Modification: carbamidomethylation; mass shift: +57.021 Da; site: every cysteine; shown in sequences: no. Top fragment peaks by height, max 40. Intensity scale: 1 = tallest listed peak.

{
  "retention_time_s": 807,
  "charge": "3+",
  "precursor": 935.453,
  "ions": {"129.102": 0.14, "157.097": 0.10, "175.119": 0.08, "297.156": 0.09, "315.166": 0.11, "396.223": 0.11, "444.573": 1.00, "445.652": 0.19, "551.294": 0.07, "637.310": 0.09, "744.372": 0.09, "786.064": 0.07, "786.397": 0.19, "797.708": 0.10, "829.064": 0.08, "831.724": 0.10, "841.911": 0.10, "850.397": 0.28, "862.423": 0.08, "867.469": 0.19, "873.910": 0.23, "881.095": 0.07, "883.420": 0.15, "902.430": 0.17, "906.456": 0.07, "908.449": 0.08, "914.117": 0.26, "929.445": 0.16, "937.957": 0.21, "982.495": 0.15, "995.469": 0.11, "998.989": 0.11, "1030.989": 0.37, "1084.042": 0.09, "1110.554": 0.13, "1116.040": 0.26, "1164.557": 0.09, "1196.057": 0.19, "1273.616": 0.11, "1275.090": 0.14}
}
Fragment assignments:
| m/z | ion |
|---|---|
| 129.10 | a2 |
| 157.10 | b2 |
| 175.12 | y1 |
| 315.17 | int. ADK |
| 396.22 | b5-H2O |
| 551.29 | y4 |
| 637.31 | y10^2+ |
| 744.37 | b8 |
| 841.91 | y14-CH4SO^2+ |
| 850.40 | y22^3+ |
| 867.47 | y7 |
| 873.91 | y14^2+ |
| 883.42 | y23^3+ |
| 902.43 | y24^3+ |
| 914.12 | precursor-CH4SO^3+ |
| 929.45 | precursor-H2O^3+ |
| 937.96 | y15^2+ |
| 982.50 | y8 |
| 995.47 | y16^2+ |
| 998.99 | y17-CH4SO^2+ |
| 1030.99 | y17^2+ |
| 1084.04 | y19-CH4SO^2+ |
| 1110.55 | y9 |
| 1116.04 | y19^2+ |
| 1196.06 | y20^2+ |
| 1273.62 | y10 |
| 1275.09 | y22^2+ |
Peptide matches:
1) VGVGTCGIADKPM[+15.9949]TQYQDTSKYNVR | 0.99
Molecular formula: C118H190N34O41S2
Calculated mass: 2803.3269 Da
Protein: Survival of motor neuron-related-splicing factor 30 (SMNDC1, O75940)
Position in protein: 209-233
Organism: Homo sapiens
Measured neutral mass: 2803.337 Da
Order taken from the database: G4-T5, G7-I8, P12-Q15, T19-K21, Y22-V24

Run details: Material from Homo sapiens was analysed. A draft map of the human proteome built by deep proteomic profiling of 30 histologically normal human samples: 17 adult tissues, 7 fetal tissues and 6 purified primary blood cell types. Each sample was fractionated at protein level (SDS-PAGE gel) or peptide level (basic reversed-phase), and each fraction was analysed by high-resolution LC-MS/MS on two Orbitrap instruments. Recorded for this sample: clinical group: histologically normal; time: fetal; material: ovary; extract: basic reversed-phase peptide fractionation; method: basic reversed-phase fractionation, LTQ Orbitrap Velos; fraction: 09. Enzymatic digestion was performed using trypsin. Precursor fragmentation: HCD.